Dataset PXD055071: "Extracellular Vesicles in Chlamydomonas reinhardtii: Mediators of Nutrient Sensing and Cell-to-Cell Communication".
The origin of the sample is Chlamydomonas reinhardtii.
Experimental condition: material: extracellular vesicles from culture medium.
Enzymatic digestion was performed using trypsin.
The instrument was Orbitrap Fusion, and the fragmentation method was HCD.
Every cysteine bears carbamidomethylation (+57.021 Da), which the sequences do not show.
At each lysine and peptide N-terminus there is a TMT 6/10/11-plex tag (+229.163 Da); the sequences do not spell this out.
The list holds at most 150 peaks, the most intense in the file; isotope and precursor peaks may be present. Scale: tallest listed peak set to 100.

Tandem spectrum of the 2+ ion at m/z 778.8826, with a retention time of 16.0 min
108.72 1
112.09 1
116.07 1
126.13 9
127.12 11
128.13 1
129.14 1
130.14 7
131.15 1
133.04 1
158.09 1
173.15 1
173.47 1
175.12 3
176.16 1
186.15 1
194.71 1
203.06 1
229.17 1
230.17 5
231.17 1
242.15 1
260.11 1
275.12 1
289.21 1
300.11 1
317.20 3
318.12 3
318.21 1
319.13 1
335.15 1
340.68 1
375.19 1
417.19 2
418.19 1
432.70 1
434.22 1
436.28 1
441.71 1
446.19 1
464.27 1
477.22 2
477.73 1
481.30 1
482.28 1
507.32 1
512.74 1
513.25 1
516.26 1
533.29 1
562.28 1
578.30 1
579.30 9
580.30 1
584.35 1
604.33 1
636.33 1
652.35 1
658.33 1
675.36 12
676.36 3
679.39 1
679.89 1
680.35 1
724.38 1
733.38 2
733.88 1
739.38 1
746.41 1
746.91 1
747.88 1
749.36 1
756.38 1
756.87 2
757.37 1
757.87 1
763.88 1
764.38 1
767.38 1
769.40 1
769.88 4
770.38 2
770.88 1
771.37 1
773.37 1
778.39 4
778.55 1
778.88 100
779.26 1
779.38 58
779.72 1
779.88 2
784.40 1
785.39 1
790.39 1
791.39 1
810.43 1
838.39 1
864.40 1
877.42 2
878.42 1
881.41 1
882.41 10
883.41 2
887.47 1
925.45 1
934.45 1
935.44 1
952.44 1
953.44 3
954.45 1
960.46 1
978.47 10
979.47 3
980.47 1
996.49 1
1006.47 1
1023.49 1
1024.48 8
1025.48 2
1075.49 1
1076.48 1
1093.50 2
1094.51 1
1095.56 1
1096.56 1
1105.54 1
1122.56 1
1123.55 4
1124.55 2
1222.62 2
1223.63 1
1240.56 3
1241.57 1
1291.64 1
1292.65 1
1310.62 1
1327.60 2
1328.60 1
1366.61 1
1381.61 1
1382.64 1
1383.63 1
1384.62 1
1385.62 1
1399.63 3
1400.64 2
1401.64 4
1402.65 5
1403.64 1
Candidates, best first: {"SFDTSDAAVVCR": "99%"}
Chemical formula: C62[13C]4H106N17[15N]O23S; Calculated monoisotopic mass: 1555.7503 Da; Backbone bonds with an ion: 11 of 11; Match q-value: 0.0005; Species: Chlamydomonas reinhardtii; Stretches of unproven order: none
Assignments: 112.09 (imm R-NH3) | 126.13 (reporter ion) | 127.12 (reporter ion) | 128.13 (reporter ion) | 129.14 (reporter ion) | 130.14 (reporter ion) | 131.15 (reporter ion) | 133.04 (imm C(cam)) | 158.09 (y1-NH3) | 175.12 (y1) | 230.17 (cleaved tag) | 231.17 (cleaved tag isotope) | 242.15 (internal AAV) | 260.11 (internal VC) | 289.21 (a1) | 317.20 (b1) | 318.12 (y2-NH3) | 318.21 (b1 isotope) | 319.13 (y2-NH3 isotope) | 335.15 (y2) | 417.19 (y3-NH3) | 418.19 (y3-NH3 isotope) | 434.22 (y3) | 436.28 (a2) | 464.27 (b2) | 516.26 (y4-NH3) | 533.29 (y4) | 579.30 (b3) | 580.30 (b3 isotope) | 604.33 (y5) | 652.35 (a4) | 658.33 (y6-NH3) | 675.36 (y6) | 676.36 (y6 isotope) | 680.35 (b4) | 739.38 (a5) | 749.36 (b5-H2O) | 767.38 (b5) | 769.88 (prec-H2O++) | 770.38 (prec-H2O++ isotope) | 770.88 (prec-H2O++ 2nd isotope) | 773.37 (y7-NH3) | 778.88 (prec++) | 779.38 (prec++ isotope) | 779.88 (prec++ 2nd isotope) | 790.39 (y7) | 791.39 (y7 isotope) | 864.40 (b6-H2O) | 877.42 (y8) | 878.42 (y8 isotope) | 882.41 (b6) | 883.41 (b6 isotope) | 925.45 (a7) | 953.44 (b7) | 954.45 (b7 isotope) | 960.46 (y9-H2O) | 978.47 (y9) | 979.47 (y9 isotope) | 980.47 (y9 2nd isotope) | 996.49 (a8) | 1006.47 (b8-H2O) | 1024.48 (b8) | 1025.48 (b8 isotope) | 1075.49 (y10-H2O) | 1076.48 (y10-NH3) | 1093.50 (y10) | 1094.51 (y10 isotope) | 1095.56 (a9) | 1096.56 (a9 isotope) | 1105.54 (b9-H2O) | 1123.55 (b9) | 1124.55 (b9 isotope) | 1222.62 (b10) | 1223.63 (b10 isotope) | 1240.56 (y11) | 1241.57 (y11 isotope) | 1382.64 (b11) | 1383.63 (b11 isotope)